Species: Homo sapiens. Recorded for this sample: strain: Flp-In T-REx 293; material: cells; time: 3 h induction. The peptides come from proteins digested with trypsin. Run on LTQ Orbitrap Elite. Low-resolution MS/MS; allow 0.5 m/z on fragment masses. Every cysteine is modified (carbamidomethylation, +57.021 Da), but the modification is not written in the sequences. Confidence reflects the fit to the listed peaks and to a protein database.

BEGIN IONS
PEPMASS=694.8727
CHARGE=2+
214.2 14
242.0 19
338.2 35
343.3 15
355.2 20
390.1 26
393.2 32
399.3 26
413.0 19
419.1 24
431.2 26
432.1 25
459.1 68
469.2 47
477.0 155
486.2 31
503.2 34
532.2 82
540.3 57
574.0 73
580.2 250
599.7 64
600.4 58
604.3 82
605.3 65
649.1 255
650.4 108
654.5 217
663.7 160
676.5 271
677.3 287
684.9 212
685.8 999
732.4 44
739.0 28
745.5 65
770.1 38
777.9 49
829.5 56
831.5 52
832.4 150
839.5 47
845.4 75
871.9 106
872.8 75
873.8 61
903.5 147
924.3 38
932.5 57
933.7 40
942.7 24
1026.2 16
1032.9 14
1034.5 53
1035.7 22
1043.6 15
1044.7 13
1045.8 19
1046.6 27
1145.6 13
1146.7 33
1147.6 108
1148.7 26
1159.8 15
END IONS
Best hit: QILMASGSTTFTK(+4) (high)
Intensity explained: 33% | From protein: Pre-mRNA-processing-splicing factor 8 (PRPF8, Q6P2Q9) | Location: 1246-1258 | Neutral mass: 1387.731 Da | Order not fixed by the main ion series: Q1-I2, G7-T10, F11-K13
Peaks accounted for:
m/z 214.2: a2
m/z 338.2: b3-NH3
m/z 355.2: b3
m/z 399.3: y3
m/z 469.2: b4-NH3
m/z 486.2: b4
m/z 540.3: b5-NH3
m/z 685.8: prec-H2O 2+
m/z 745.5: y7
m/z 832.4: y8
m/z 903.5: y9
m/z 1034.5: y10
m/z 1035.7: y10 iso1
m/z 1147.6: y11
m/z 1148.7: y11 iso1